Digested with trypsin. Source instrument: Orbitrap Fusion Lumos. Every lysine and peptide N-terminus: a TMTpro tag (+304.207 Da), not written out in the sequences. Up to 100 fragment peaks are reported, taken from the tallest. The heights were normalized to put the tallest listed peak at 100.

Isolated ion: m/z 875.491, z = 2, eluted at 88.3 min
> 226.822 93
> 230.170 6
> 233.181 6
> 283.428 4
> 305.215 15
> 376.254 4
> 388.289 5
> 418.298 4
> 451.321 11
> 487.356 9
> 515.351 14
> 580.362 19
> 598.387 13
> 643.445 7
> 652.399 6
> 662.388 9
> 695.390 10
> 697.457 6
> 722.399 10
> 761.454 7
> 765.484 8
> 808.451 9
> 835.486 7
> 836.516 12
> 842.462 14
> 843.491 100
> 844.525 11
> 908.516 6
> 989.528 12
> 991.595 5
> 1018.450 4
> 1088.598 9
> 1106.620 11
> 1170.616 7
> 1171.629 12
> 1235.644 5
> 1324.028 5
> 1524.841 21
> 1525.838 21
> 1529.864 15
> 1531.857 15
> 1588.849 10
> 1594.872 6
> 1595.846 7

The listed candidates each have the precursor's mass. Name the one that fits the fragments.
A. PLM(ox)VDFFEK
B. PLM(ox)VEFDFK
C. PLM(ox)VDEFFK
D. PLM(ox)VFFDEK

D. Number of matched b and y ions: 9 for A, 8 for B, 8 for C and 12 for D.

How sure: 99%
Marked peaks: 305.22 [intact tag] | 451.32 [y1] | 487.36 [a2] | 515.35 [b2] | 580.36 [y2] | 598.39 [b3-CH4SO] | 662.39 [b3] | 695.39 [y3] | 697.46 [b4-CH4SO] | 761.45 [b4] | 842.46 [y4] | 843.49 [precursor-CH4SO++] | 844.53 [b5-CH4SO] | 908.52 [b5] | 989.53 [y5] | 991.60 [b6-CH4SO] | 1088.60 [y6] | 1106.62 [b7-CH4SO] | 1170.62 [b7] | 1171.63 [y7-CH4SO] | 1235.64 [y7]